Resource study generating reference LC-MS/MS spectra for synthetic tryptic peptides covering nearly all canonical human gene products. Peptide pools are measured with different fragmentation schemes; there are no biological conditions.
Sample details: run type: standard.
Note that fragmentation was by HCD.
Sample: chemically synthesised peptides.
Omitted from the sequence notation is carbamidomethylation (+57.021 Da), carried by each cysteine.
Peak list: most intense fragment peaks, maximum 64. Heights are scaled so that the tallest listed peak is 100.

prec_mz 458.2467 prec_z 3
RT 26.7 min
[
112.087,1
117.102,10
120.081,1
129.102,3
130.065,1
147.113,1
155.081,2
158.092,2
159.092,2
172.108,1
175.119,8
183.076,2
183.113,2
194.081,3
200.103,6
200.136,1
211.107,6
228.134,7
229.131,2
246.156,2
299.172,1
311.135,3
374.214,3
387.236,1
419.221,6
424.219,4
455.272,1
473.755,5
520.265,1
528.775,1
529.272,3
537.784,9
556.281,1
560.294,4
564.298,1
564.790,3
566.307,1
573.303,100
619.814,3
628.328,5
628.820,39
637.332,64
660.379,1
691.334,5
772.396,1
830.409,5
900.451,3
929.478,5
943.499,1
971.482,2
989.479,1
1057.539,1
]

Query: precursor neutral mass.
Multiplying (m/z − 1.00728) by 3 gives a neutral mass of 1371.718 Da.

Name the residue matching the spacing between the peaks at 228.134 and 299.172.
The gap is 71.038, which matches alanine (A), residue mass 71.037.

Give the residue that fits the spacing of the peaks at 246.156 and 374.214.
The step is 128.058; glutamine (Q) has residue mass 128.059 and matches it.

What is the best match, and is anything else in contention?
VQAQVRMWQAR
ID confidence: near certain

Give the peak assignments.
y1 = 175.119, y2 = 246.156, y3 = 374.214, y4 = 560.294, y5 = 691.334, y6²⁺ = 424.219, y7²⁺ = 473.755, y8²⁺ = 537.784, y9²⁺ = 573.303, y10²⁺ = 637.332, b2 = 228.134, b3 = 299.172, y1-NH3 = 158.092, y2-NH3 = 229.131, y6-NH3 = 830.409, y7-NH3 = 929.478, y8-NH3 = 1057.539, y8-NH3²⁺ = 529.272, y9-NH3²⁺ = 564.790, y10-NH3²⁺ = 628.820, b2-NH3 = 211.107, a2 = 200.136, internal-QA-CO = 172.108, internal-QA = 200.103, internal-AQVR = 455.272, R-NH3 immonium = 112.087, W immonium = 159.092

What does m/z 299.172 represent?
Peak at m/z 299.172, assigned b3: the first 3 residues (VQA), charge 1+.

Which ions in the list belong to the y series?
y1, y2, y3, y4, y5, y6, y7, y8, y9 and y10.

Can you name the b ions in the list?
b2 and b3.